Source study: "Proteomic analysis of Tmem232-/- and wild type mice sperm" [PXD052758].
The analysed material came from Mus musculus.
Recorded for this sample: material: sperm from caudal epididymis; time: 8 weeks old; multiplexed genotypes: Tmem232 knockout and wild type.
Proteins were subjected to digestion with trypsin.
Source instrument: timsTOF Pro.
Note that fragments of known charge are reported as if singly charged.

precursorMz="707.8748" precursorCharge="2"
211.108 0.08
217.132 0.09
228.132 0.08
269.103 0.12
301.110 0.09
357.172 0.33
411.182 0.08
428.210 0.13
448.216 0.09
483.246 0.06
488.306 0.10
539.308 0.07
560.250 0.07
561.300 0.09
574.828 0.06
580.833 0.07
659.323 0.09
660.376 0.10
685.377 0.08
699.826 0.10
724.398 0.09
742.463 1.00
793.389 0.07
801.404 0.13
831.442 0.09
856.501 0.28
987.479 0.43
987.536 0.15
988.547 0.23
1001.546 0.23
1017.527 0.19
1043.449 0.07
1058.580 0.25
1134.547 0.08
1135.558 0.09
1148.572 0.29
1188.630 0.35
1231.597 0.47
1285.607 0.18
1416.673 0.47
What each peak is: 211.108 (b2-17), 228.132 (b2), 357.172 (b3), 411.182 (b4-17), 428.210 (b4), 742.463 (y6), 856.501 (y7), 987.536 (y8), 1058.580 (y9)
Candidate sequences:
- NLEAMNPPLFLR (prob. 0.90)
Modifications: none | Calculated monoisotopic mass: 1413.7439 Da | Error: -6.2 ppm | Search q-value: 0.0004 | Protein match: Ubiquitin conjugation factor E4 (Ube4a, G3X9Y5) | Position in protein: 794-805 | Taxon: Mus musculus | Precursor neutral mass: 1413.735 Da